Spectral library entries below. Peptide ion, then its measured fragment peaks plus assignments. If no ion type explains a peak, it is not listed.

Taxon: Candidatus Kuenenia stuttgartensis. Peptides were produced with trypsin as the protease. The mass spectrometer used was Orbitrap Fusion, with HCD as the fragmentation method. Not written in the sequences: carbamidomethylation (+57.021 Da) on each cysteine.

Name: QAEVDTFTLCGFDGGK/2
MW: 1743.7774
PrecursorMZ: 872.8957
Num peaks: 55
120.082 7 F immonium
129.103 9 y1-H2O
147.114 7 y1
172.109 29 a2
182.093 24 b2-H2O
183.077 21 b2-NH3
200.104 45 b2
201.088 5 internal AE
201.125 6 internal EV-CO
204.135 8 y2
217.083 8 internal DT
229.119 6 internal EV
261.157 37 y3
298.141 5 internal VDT-H2O
311.137 27 b3-H2O
312.121 41 b3-NH3
316.151 5 internal VDT
326.136 7 internal EVD-H2O
329.147 68 b3
331.145 7 internal LCG
344.147 5 internal EVD
376.185 28 y4
410.206 21 b4-H2O
411.190 21 b4-NH3
428.216 7 b4
465.200 4 internal DTFT
480.157 13 internal CGFD
523.254 17 y5
525.233 30 b5-H2O
526.217 9 b5-NH3
543.245 5 b5
580.276 59 y6
626.281 7 b6-H2O
627.265 22 b6-NH3
722.297 7 y7-H2O
723.278 9 y7-NH3
740.307 88 y7
773.350 5 y14(2+)
853.392 60 y8
863.895 73 prec-H2O(2+)
936.429 5 y9-H2O
954.440 100 y9
987.483 5 b9-H2O
1083.498 7 y10-H2O
1101.509 68 y10
1184.546 8 y11-H2O
1202.557 62 y11
1299.573 14 y12-H2O
1317.584 97 y12
1398.646 4 y13-H2O
1416.653 37 y13
1466.632 6 b13-H2O
1527.688 6 y14-H2O
1545.696 27 y14
1616.734 6 y15
Confidence: 0.99